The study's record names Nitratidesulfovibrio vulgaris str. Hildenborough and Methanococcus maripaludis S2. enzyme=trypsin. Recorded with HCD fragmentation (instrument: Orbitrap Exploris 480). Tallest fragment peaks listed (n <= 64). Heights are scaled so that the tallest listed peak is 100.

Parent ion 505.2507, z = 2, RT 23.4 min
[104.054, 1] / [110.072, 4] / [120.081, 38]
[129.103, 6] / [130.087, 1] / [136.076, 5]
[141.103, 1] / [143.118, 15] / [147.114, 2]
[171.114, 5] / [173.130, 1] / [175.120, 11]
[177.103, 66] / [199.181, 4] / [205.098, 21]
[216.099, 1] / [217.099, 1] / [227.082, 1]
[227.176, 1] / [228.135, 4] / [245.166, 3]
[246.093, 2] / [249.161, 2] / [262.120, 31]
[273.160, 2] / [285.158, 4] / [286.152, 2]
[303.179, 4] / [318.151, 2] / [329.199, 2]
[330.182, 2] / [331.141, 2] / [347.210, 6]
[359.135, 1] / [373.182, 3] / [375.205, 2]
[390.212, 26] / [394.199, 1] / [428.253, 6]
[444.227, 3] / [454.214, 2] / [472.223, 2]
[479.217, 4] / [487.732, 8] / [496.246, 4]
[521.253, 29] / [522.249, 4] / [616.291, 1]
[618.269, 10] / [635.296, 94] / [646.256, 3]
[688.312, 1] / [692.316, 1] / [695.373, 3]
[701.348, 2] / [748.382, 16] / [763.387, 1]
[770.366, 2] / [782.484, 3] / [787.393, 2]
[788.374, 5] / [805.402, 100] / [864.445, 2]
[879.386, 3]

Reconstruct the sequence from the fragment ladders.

With m/z 505.2507 and charge 2+, the precursor has a neutral mass of 1008.487 Da.

y-ion series, C-terminus onward, starting at 19.018 (water plus a proton):
y1 175.120: +156.102 = R
y2 303.179: +128.059 = Q
y3 390.212: +87.033 = S
y4 521.253: +131.041 = M
y5 635.296: +114.043 = N
y6 748.382: +113.086 = L/I
y7 805.402: +57.020 = G
Beyond the last y ion, up to the whole peptide (MH+): 204.09 = possibly F + G

b ladder, read from the N-terminal end, beginning with a proton (1.007):
b2 205.098: +204.091 = possibly F + G
b3 262.120: +57.022 = G
b4 375.205: +113.085 = L/I

These steps get as far as (204.091 Da)GLNMSQR, leaving the gaps open. Each L may be isoleucine.

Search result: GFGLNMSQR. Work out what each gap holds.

- GF: calculated 204.090, observed 204.091
Peptide mass: 1008.481 Da (calculated).

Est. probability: 99%
Fragment annotation:
- imm. M, 104.05
- imm. F, 120.08
- internal GL-CO, 143.12
- internal GL, 171.11
- y1+, 175.12
- a2+, 177.10
- b2+, 205.10
- internal SQ, 216.10
- internal LN, 228.14
- internal NM, 246.09
- b3+, 262.12
- internal GLN, 285.16
- y2-NH3+, 286.15
- y2+, 303.18
- y5++, 318.15
- a4+, 347.21
- y3-NH3+, 373.18
- b4+, 375.21
- y3+, 390.21
- y7-H2O++, 394.20
- b5-NH3+, 472.22
- parent-H2O++, 496.25
- y4+, 521.25
- y5-NH3+, 618.27
- y5+, 635.30
- y6+, 748.38
- y7-H2O+, 787.39
- y7-NH3+, 788.37
- y7+, 805.40